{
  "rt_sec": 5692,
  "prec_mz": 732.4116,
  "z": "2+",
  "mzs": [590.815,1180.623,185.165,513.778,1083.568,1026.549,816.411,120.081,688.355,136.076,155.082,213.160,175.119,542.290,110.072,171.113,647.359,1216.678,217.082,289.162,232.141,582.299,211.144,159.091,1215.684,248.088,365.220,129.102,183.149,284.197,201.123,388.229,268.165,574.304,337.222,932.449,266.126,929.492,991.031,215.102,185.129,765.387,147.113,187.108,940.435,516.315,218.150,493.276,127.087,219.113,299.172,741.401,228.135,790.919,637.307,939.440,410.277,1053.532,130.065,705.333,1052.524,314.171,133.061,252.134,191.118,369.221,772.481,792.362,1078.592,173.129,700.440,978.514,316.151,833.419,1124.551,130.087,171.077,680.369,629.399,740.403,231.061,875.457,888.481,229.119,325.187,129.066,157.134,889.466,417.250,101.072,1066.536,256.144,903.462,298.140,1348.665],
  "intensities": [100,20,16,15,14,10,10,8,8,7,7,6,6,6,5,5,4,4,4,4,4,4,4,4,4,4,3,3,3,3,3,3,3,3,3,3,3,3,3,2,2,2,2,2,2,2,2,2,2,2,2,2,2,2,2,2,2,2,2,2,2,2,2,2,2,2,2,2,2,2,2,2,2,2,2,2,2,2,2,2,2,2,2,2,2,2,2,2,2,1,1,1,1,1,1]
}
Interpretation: LGLPGPLQNWVNR 0.99
Modified residues: none
Molecular formula: C67H106N20O17
Monoisotopic mass: 1462.8045 Da
Explained intensity: 60%
Source protein: LysM peptidoglycan-binding domain-containing protein (EHO51_14190, A0A3G8M8A2)
Location: 222-234
Measured neutral mass: 1462.809 Da
Order not fixed by the main ion series: L1-G2
Marked peaks:
y1 175.12
y2 289.16
y3 388.23
y4 574.30
y5 688.36
y6 816.41
y7 929.49
y8 1026.55
y8 2+ 513.78
y9 1083.57
y9 2+ 542.29
y10 1180.62
y10 2+ 590.82
y11 2+ 647.36
b2 171.11
b3 284.20
y9-NH3 1066.54
y10-NH3 2+ 582.30
int. PG-CO 127.09
int. PG 155.08
int. LP-CO 183.15
int. LP 211.14
int. PGP 252.13
int. GLP 268.17
int. GLPG 325.19
int. LPGP 365.22
int. PGPLQ 493.28
immonium Q 101.07
immonium W 159.09

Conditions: Sampled organism(s): Methylocystis hydrogenophila. Sample conditions: strain: SC2; material: cells. The sample was digested using trypsin. Note that the instrument was Q Exactive.